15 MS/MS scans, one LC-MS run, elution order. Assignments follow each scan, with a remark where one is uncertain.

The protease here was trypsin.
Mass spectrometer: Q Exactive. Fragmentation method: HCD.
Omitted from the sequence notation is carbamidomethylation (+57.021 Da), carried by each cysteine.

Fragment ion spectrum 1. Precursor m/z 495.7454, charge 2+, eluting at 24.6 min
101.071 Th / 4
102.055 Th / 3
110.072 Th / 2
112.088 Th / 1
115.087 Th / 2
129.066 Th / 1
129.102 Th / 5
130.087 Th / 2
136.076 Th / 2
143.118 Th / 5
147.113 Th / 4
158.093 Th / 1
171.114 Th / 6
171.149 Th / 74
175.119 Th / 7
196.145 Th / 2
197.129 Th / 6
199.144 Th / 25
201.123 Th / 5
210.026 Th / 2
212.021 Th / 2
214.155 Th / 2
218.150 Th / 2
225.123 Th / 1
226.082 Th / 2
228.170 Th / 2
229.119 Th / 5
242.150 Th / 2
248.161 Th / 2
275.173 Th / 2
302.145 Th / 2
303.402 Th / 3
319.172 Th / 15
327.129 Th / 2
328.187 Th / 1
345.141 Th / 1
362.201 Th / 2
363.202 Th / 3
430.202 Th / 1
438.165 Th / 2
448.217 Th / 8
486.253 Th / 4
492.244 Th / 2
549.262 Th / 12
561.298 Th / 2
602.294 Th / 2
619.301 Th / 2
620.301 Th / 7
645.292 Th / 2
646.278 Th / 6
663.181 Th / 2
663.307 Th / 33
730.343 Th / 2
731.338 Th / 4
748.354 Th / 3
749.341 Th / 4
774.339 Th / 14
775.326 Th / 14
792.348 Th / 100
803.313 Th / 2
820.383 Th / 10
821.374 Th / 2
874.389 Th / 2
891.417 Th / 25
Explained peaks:
ion	m/z
imm E	102.055
imm R-17	112.088
y1-17	158.093
a2	171.149
y1	175.119
b2	199.144
int. VE-28	201.123
int. VE	229.119
y3-17	302.145
y3	319.172
int. ENT-18	327.129
b3	328.187
int. ENT	345.141
y4-18	430.202
y4	448.217
y5	549.262
y6-18	645.292
y6-17	646.278
y6	663.307
y7-18	774.339
y7-17	775.326
y7	792.348
y8-17	874.389
y8	891.417
Match: VVENTEGSR (confidence 0.99)
Chemical formula: C39H67N13O17 | Calculated mass: 989.4778 Da | Matched intensity: 76% | Residues the ladder does not order: G7-S8

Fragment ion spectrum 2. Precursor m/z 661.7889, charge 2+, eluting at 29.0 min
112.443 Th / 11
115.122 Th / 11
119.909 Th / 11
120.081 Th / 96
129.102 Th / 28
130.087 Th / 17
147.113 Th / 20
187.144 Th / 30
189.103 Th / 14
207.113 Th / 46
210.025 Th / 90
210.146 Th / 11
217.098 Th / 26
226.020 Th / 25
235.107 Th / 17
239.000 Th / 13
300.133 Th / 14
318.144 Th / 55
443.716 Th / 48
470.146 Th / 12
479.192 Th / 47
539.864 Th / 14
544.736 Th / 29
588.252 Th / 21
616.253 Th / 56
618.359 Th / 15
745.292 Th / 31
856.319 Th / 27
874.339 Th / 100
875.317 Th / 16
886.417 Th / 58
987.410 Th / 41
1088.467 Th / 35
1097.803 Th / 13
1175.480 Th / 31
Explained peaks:
ion	m/z
imm F	120.081
y1-18	129.102
y1-17	130.087
y1	147.113
a2	207.113
b2-18	217.098
b2	235.107
b3-18	318.144
int. HGCD	470.146
y4	479.192
y9^2+	544.736
y10^2+	588.252
y5	616.253
y6	745.292
y7-18	856.319
y7	874.339
y8	987.410
y9	1088.467
Match: FSTIEEHGCDK (confidence 0.99)
Chemical formula: C55H83N15O21S | Calculated mass: 1321.5609 Da | Matched intensity: 62% | Residues the ladder does not order: G8-D10

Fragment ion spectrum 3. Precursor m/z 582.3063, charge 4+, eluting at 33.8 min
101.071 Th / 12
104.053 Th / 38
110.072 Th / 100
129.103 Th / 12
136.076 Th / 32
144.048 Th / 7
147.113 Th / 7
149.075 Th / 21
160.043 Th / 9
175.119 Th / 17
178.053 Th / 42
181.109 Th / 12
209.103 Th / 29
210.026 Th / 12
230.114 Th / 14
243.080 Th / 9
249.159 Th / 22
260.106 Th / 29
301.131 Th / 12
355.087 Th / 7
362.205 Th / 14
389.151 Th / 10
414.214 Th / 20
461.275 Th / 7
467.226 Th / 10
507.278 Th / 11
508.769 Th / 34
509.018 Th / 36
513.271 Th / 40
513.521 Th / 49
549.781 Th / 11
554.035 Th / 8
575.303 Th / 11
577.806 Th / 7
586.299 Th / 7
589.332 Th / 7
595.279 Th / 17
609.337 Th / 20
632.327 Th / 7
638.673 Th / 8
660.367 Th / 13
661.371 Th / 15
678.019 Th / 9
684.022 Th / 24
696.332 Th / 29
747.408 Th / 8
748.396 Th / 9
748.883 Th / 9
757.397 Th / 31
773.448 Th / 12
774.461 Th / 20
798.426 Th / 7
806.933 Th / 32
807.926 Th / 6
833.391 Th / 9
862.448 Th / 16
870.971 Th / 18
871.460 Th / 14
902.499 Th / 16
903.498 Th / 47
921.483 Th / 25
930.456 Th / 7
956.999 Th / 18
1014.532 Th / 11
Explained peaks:
ion	m/z
imm Q	101.071
imm H	110.072
imm Y	136.076
y1	175.119
a2	249.159
b3	414.214
y3	467.226
y17^4+	513.271
y17^4+ isotope	513.521
y18^4+	554.035
precursor-18^4+	577.806
b5	586.299
y4	595.279
y17^3+	684.022
y5	696.332
b13^2+	747.408
y12-18^2+	748.396
y12-17^2+	748.883
y12^2+	757.397
y13-17^2+	798.426
y13^2+	806.933
y6	833.391
y14-17^2+	862.448
y15^2+	921.483
y16^2+	956.999
Match: LYHATQVSVRPLQHTQYER (confidence 0.99)
Chemical formula: C103H160N32O30 | Calculated mass: 2325.1978 Da | Matched intensity: 47% | Residues the ladder does not order: S8-Q13, Y17-E18

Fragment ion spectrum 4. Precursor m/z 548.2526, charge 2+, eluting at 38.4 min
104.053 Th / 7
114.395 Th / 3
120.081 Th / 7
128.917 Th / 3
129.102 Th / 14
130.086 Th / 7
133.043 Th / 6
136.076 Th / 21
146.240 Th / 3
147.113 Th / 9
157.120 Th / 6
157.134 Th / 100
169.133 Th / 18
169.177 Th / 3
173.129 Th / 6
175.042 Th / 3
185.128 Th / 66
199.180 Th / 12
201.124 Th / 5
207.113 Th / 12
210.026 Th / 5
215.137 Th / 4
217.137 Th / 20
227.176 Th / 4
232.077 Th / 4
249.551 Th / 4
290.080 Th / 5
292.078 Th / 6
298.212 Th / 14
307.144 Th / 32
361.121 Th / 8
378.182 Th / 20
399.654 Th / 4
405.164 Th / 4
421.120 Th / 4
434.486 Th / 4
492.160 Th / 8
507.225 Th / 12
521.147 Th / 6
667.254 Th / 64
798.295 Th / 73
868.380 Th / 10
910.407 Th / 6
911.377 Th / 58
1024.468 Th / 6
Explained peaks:
ion	m/z
imm M	104.053
y1-18	129.102
y1-17	130.086
imm C(cam)	133.043
y1	147.113
a2	157.134
b2	185.128
int. LL-28	199.180
int. LL	227.176
int. AC	232.077
int. CE	290.080
int. MC	292.078
b3	298.212
y2	307.144
int. CEA	361.121
y3	378.182
y6^2+	399.654
int. LMC	405.164
int. MCE	421.120
int. MCEA	492.160
y4	507.225
int. CEAC	521.147
y5	667.254
y6	798.295
y7	911.377
y8	1024.468
Match: ALLMCEACK (confidence 0.99)
Chemical formula: C44H78N12O14S3 | Calculated mass: 1094.4923 Da | Matched intensity: 79% | Residues the ladder does not order: none

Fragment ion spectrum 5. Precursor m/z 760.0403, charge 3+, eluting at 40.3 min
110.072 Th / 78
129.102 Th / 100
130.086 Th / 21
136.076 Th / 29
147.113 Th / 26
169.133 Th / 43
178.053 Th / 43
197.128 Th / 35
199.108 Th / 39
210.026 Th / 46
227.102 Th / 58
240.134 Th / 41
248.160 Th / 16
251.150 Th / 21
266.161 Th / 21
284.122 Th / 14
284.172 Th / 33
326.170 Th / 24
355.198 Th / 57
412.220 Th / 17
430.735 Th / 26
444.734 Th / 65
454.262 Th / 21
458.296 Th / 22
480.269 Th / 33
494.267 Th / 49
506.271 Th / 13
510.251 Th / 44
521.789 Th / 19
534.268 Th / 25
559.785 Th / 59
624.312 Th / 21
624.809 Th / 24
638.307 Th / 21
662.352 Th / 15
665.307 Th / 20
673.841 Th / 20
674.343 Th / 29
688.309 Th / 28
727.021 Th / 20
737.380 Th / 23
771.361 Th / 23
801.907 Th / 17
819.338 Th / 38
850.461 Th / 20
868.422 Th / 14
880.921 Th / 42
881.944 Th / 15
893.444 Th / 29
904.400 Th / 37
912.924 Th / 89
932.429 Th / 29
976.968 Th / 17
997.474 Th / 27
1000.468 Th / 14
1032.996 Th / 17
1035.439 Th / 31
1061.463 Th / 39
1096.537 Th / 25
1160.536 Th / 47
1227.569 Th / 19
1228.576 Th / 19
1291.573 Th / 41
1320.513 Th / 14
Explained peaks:
ion	m/z
imm H	110.072
y1-18	129.102
y1-17	130.086
y1	147.113
a2	169.133
b2	197.128
int. PE-28	199.108
int. PE	227.102
int. LH	251.150
y2-18	266.161
int. PAD	284.122
y2	284.172
b3	326.170
int. PEK	355.198
int. KPAD	412.220
b4	454.262
b9^2+	494.267
int. PADLH	534.268
b10^2+	559.785
y5-64	624.312
int. PADLHM	665.307
b12^2+	673.841
b12^2+ isotope	674.343
y5	688.309
b7	737.380
y12^2+	771.361
y6	819.338
b8	850.461
y15-64^2+	880.921
y15-17^2+	904.400
y15^2+	912.924
y7	932.429
y16^2+	976.968
y8-64	997.474
y8	1061.463
y9-64	1096.537
y9	1160.536
y10	1291.573
Match: VPEKPADLHMVEIMEM[+15.9949]QHK (confidence 0.80) / VPEKPADLHMVEIM[+15.9949]EMQHK (confidence 0.15)
Positional isomers that this scan does not fully resolve.

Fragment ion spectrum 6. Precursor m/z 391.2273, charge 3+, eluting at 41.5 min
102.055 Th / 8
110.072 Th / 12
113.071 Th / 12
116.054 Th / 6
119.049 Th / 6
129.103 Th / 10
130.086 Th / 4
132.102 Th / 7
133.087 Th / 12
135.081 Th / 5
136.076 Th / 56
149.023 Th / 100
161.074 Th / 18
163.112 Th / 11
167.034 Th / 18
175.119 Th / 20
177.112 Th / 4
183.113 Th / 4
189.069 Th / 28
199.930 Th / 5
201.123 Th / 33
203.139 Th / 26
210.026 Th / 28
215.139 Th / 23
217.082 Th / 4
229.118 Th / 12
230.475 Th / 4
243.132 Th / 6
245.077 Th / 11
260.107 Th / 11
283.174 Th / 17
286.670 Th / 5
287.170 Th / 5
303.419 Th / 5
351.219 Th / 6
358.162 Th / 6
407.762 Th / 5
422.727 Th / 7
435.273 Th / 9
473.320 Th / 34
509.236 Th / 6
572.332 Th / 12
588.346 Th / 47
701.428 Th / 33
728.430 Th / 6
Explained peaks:
ion	m/z
imm E	102.055
y1	175.119
a2	215.139
b2	243.132
y6^2+	351.219
b3	358.162
y7^2+	407.762
y4	473.320
y5	588.346
y6	701.428
Match: LEDIIDGIKR (confidence 0.99)
Chemical formula: C51H90N14O17 | Calculated mass: 1170.6608 Da | Matched intensity: 27% | Residues the ladder does not order: L1-E2, G7-K9

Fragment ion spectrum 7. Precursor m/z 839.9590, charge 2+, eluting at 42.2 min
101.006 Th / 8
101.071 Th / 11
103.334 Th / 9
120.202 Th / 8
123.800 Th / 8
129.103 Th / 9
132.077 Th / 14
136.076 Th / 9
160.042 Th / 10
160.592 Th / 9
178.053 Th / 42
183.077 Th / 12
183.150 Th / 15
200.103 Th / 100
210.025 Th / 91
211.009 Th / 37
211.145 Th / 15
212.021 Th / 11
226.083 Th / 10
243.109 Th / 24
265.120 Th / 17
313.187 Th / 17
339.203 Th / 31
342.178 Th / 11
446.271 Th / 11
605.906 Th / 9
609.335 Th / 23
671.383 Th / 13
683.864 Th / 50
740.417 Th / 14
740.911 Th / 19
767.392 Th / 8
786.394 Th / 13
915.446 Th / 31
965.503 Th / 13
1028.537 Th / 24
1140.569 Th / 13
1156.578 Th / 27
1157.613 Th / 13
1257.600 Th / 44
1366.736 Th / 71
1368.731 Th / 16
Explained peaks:
ion	m/z
imm Q	101.071
y1-18	129.103
b2-17	183.077
b2	200.103
b3	313.187
int. QLP	339.203
y6	671.383
y12^2+	683.864
y13^2+	740.417
y8	915.446
y9	1028.537
y10	1156.578
y12	1366.736
Match: AQLPLQIEDAARPEK (confidence 0.90)
Chemical formula: C73H123N21O24 | Calculated mass: 1677.9050 Da | Matched intensity: 44% | Residues the ladder does not order: A1-Q2, P4-L5, E8-D9, A10-K15

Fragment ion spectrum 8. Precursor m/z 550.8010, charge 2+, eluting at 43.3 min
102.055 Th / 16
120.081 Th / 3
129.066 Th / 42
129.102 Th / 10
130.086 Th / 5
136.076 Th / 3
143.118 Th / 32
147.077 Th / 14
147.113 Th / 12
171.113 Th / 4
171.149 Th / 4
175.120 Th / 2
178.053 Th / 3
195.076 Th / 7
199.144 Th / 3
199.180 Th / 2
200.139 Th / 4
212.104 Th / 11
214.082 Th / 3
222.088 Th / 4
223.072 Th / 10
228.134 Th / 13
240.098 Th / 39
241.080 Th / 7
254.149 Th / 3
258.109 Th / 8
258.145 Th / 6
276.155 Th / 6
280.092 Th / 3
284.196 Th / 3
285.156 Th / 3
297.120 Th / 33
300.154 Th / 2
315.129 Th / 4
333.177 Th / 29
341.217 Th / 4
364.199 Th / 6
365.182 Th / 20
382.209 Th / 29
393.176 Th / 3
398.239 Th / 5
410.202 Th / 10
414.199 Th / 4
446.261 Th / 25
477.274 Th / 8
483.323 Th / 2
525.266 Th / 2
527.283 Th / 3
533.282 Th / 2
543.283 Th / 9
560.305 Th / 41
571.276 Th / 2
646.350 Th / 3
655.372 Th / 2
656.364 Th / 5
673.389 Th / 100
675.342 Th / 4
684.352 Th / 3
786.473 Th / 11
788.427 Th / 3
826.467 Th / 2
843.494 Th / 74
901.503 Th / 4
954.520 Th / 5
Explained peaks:
ion	m/z
a1	102.055
y1-18	129.102
y1-17	130.086
int. GI-28	143.118
y1	147.113
int. GI	171.113
int. LN-28	200.139
int. LN	228.134
b2-18	240.098
b2-17	241.080
b2	258.109
y2-18	258.145
y2	276.155
int. GIL	284.196
int. NLG	285.156
b3-18	297.120
int. LGE	300.154
b3	315.129
y3	333.177
int. ILN	341.217
int. GILN	398.239
b4-18	410.202
int. NLGE	414.199
y4	446.261
y9-18^2+	477.274
y5-17	543.283
y5	560.305
y6-18	655.372
y6-17	656.364
y6	673.389
y7	786.473
y8-17	826.467
y8	843.494
y9-17	954.520
Match: EQGILNLGEK (confidence 0.99)
Chemical formula: C47H81N13O17 | Calculated mass: 1099.5873 Da | Matched intensity: 73% | Residues the ladder does not order: E1-Q2

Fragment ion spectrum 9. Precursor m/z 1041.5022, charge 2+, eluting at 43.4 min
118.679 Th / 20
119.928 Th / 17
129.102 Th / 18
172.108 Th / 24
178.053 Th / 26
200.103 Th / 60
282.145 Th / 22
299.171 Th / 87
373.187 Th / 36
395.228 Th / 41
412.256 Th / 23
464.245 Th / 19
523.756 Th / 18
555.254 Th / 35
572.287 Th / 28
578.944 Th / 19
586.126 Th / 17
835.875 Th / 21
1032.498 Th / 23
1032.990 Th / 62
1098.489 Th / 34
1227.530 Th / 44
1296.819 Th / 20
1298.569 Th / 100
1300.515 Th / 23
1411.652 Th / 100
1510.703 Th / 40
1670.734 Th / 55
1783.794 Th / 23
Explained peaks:
ion	m/z
y1-18	129.102
a2	172.108
b2	200.103
b3-17	282.145
b3	299.171
int. VLC	373.187
b4-17	395.228
b4	412.256
b5-17	555.254
b5	572.287
y14^2+	835.875
precursor-18^2+	1032.498
precursor-17^2+	1032.990
y9	1098.489
y10	1227.530
y11	1298.569
y12	1411.652
Match: QAVLCVLAENCDEAAYKK (confidence 0.90)
Chemical formula: C88H144N24O30S2 | Calculated mass: 2080.9922 Da | Matched intensity: 72% | Residues the ladder does not order: Q1-A2, N10-K18

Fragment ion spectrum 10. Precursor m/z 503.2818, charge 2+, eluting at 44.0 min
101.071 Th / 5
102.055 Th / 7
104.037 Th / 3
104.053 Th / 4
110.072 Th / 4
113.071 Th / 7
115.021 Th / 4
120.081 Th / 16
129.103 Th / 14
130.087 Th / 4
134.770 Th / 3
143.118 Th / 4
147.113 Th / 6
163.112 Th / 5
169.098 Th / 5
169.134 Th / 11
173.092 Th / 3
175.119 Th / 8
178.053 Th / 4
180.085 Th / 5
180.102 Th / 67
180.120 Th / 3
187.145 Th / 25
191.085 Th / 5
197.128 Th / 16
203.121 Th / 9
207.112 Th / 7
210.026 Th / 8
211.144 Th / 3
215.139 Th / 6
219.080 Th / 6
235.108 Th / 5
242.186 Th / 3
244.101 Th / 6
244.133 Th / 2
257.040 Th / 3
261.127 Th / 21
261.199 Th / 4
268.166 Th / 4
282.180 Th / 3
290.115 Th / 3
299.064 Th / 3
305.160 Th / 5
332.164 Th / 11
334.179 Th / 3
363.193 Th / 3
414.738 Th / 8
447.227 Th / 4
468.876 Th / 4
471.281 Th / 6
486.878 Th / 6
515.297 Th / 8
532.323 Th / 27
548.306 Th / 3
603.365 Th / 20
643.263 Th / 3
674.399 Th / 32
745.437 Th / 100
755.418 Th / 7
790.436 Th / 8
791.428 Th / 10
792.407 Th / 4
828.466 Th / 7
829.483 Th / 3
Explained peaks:
ion	m/z
imm M	104.053
imm F	120.081
int. AP	169.098
y1	175.119
int. M[+15.9949]A-28	191.085
b2-64	197.128
int. PL	211.144
int. M[+15.9949]A	219.080
b2	261.127
b3-64	268.166
int. APL	282.180
int. M[+15.9949]AA	290.115
y2-17	305.160
b3	332.164
precursor-64^2+	471.281
y4-17	515.297
y4	532.323
y5	603.365
y6	674.399
y7	745.437
Match: LM[+15.9949]AAAPLFR (confidence 0.99)
Chemical formula: C46H76N12O11S | Calculated mass: 1004.5477 Da | Matched intensity: 49% | Residues the ladder does not order: L1-M2, P6-F8

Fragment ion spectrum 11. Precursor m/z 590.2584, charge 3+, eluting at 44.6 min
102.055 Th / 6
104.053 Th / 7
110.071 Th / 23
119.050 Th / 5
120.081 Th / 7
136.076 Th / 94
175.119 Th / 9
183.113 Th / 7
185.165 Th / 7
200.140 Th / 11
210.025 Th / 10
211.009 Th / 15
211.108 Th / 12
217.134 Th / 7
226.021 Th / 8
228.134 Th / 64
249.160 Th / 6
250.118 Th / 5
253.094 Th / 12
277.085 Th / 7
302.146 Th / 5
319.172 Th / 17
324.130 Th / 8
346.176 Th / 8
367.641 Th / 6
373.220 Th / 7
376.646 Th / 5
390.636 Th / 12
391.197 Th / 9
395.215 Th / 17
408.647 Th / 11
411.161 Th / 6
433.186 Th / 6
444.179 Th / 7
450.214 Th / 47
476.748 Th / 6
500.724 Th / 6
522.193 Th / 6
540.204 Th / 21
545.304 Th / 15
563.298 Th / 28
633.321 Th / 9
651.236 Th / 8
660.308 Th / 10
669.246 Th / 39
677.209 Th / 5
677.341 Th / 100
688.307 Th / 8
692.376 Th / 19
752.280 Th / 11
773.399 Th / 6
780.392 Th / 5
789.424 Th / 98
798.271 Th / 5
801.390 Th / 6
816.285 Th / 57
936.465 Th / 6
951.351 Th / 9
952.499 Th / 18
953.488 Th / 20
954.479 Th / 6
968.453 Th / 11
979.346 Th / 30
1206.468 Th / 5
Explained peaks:
ion	m/z
imm E	102.055
imm M	104.053
imm H	110.071
imm Y	136.076
y1	175.119
int. LN-28	200.140
int. LN	228.134
b2	253.094
int. EM[+15.9949]	277.085
y3-17	302.146
y3	319.172
b3	324.130
int. YLN	391.197
b7^2+	408.647
b4	411.161
y4-17	433.186
y4	450.214
b5-18	522.193
b5	540.204
y5	563.298
b6-18	651.236
y6-17	660.308
b6	669.246
y6	677.341
b7-64	752.280
y7-17	773.399
b7-18	798.271
b7	816.285
y8-17	936.465
a8	951.351
y8	953.488
b8	979.346
b10	1206.468
Match: HDASEEM[+15.9949]YLNIMSGR (confidence 0.99)
Chemical formula: C72H113N21O27S2 | Calculated mass: 1767.7556 Da | Matched intensity: 66% | Residues the ladder does not order: H1-D2, S13-G14

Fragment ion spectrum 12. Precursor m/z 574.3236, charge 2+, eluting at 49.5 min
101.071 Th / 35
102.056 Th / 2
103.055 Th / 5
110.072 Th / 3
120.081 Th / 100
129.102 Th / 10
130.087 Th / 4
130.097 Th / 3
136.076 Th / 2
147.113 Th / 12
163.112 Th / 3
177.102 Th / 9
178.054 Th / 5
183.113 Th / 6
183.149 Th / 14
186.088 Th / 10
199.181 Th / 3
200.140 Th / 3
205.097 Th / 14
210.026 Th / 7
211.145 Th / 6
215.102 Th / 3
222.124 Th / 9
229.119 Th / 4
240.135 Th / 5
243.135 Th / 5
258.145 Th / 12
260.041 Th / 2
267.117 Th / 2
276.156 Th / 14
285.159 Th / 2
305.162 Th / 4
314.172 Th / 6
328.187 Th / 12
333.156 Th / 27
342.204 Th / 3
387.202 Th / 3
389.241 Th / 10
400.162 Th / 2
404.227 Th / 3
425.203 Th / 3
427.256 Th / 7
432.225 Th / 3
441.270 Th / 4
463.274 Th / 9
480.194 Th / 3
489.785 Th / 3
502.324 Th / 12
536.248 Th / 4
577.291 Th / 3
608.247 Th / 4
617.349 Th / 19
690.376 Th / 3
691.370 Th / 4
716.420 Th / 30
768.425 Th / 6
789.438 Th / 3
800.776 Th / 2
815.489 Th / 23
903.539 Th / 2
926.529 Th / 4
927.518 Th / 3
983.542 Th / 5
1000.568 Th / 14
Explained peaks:
ion	m/z
imm Q	101.071
imm E	102.056
imm F	120.081
y1-18	129.102
y1-17	130.087
y1	147.113
a2	177.102
int. GQ	186.088
b2	205.097
int. VD	215.102
int. DL	229.119
int. IE	243.135
y2-18	258.145
y2	276.156
a3	305.162
int. VVD	314.172
int. VDL	328.187
b3	333.156
int. DLI	342.204
y3	389.241
a4	404.227
int. VVDL	427.256
b4	432.225
int. VDLI	441.270
y8-18^2+	463.274
y4	502.324
y5	617.349
y6	716.420
y7	815.489
y8-17	926.529
y9-17	983.542
y9	1000.568
Match: FGQVVDLIEK (confidence 0.99)
Chemical formula: C53H86N12O16 | Calculated mass: 1146.6285 Da | Matched intensity: 76% | Residues the ladder does not order: none

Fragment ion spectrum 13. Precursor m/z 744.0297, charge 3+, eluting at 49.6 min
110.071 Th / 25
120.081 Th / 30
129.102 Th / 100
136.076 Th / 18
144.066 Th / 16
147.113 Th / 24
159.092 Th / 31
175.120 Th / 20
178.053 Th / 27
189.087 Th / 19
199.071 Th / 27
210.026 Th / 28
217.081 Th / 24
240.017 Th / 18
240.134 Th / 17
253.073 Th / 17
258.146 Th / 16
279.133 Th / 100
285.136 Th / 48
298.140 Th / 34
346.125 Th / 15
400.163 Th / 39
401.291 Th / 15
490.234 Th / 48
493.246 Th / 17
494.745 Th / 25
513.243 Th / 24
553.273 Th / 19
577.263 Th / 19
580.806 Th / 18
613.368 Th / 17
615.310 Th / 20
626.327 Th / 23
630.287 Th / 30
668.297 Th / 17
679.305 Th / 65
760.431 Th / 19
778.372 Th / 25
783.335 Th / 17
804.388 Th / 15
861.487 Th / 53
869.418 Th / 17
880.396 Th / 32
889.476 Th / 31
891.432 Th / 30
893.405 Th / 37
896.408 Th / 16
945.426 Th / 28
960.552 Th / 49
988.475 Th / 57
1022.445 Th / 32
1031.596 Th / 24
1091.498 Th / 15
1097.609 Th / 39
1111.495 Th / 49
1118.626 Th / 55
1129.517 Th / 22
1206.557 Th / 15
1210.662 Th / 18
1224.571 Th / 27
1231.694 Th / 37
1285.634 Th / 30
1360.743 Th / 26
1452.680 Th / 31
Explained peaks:
ion	m/z
imm H	110.071
y1-18	129.102
imm Y	136.076
y1	147.113
a2	189.087
b2-18	199.071
b2	217.081
b3-18	298.140
y4	490.234
y9^2+	494.745
y5	577.263
y7	804.388
y8	891.432
b8	945.426
y9	988.475
b10-18	1111.495
b10	1129.517
b11-18	1224.571
y12	1285.634
Match: DTVYEVHTPSLPSNLSPMDK (confidence 0.90)
Chemical formula: C97H152N24O34S | Calculated mass: 2229.0623 Da | Matched intensity: 33% | Residues the ladder does not order: D1-T2, V3-T8, P9-S10, N14-L15, P17-D19
Probably co-isolated: KELSAVTFPDIIR/2 at m/z 744.92, with y1 175.120, b2 258.146, y5 613.368, y6 760.431, y7 861.487, y8 960.552, y11 1231.694, y12 1360.743

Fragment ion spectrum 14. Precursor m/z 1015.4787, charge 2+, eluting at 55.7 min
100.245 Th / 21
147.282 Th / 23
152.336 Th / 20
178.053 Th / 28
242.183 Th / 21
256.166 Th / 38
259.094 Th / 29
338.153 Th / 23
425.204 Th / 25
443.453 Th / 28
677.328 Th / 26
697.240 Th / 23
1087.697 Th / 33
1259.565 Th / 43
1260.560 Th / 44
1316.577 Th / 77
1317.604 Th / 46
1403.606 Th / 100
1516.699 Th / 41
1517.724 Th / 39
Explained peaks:
ion	m/z
int. IAA	256.166
b2	259.094
b4-18	425.204
y10	1259.565
y10 isotope	1260.560
y11	1316.577
y12	1403.606
y13	1516.699
Match: EEIAALSGPSEFNEFYAR (confidence 0.90)
Chemical formula: C91H132N22O31 | Calculated mass: 2028.9429 Da | Matched intensity: 54% | Residues the ladder does not order: I3-A5, P9-R18

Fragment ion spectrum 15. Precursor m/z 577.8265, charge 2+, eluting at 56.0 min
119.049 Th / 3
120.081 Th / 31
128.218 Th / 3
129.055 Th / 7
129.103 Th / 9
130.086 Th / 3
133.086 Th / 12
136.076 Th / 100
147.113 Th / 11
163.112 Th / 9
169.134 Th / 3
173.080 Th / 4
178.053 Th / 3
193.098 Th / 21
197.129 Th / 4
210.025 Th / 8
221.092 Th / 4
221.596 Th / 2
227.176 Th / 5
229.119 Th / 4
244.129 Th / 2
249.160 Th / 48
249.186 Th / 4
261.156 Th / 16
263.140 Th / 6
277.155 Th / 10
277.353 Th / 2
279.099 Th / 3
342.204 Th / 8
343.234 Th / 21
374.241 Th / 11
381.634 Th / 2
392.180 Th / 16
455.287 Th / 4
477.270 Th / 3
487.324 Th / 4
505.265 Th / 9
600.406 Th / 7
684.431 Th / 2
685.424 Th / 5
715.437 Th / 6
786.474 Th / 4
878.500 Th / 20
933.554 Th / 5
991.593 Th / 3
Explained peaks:
ion	m/z
y1-18	129.103
y1-17	130.086
imm Y	136.076
y1	147.113
int. LL	227.176
int. DL	229.119
y2-17	244.129
a2	249.160
y2	261.156
b2	277.155
int. YD	279.099
int. DLL	342.204
y3	374.241
int. LYD	392.180
int. DLLI	455.287
y4	487.324
int. LYDL	505.265
y5	600.406
y6	715.437
y7	878.500
y8	991.593
Match: YLYDLLINK (confidence 0.99)
Chemical formula: C56H87N11O15 | Calculated mass: 1153.6383 Da | Matched intensity: 64% | Residues the ladder does not order: none